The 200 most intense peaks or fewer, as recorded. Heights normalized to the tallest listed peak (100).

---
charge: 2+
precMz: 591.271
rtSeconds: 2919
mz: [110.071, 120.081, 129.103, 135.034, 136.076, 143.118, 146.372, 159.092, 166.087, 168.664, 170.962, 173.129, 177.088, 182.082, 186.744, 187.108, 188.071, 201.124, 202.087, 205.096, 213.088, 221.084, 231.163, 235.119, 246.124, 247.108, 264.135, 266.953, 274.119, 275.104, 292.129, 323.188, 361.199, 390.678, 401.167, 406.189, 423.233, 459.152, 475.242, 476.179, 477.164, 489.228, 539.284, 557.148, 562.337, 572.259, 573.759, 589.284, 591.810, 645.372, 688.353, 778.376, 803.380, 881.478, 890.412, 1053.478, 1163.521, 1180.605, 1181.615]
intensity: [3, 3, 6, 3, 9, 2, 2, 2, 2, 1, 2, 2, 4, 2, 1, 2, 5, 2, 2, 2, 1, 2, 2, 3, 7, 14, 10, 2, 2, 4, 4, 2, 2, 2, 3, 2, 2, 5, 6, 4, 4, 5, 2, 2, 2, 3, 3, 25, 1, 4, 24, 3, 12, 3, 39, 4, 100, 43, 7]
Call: QYSDVNNRW [99%]
Modified residues: none
Formula: C51H72N16O17
Theoretical neutral mass: 1180.5261 Da
Share of listed intensity explained: 38%
Cleavages seen: 8 of 8
From protein: Spectrin beta chain, non-erythrocytic 1 (SPTBN1, Q01082)
Position in protein: 17-25
Precursor neutral mass: 1180.527 Da
Order taken from the database: none
Marked peaks:
mz,ion
136.076,imm Y
159.092,imm W
205.096,y1
264.135,a2
274.119,b2-H2O
275.104,b2-NH3
292.129,b2
361.199,y2
475.242,y3
476.179,b4-H2O
477.164,b4-NH3
489.228,b8 2+
572.259,y4-NH3
589.284,y4
688.353,y5
803.380,y6
890.412,y7
1053.478,y8

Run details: Species of origin: Homo sapiens. HLA class I immunopeptidomics of primary colorectal tumours was combined with matched RNA-seq. The aim was to find tumour-associated and aberrantly expressed tumour-specific antigens, and to test whether microsatellite-stable tumours are antigen poor compared with microsatellite-unstable ones. Each tumour gave one immunoprecipitation, injected twice. Conditions of this sample: material: primary tumor tissue (colon); clinical group: colorectal adenocarcinoma; extract: HLA class I peptides (W6/32 immunoprecipitation). These peptides were analyzed without prior protease digestion. Mass spectrometer used: Orbitrap Ascend.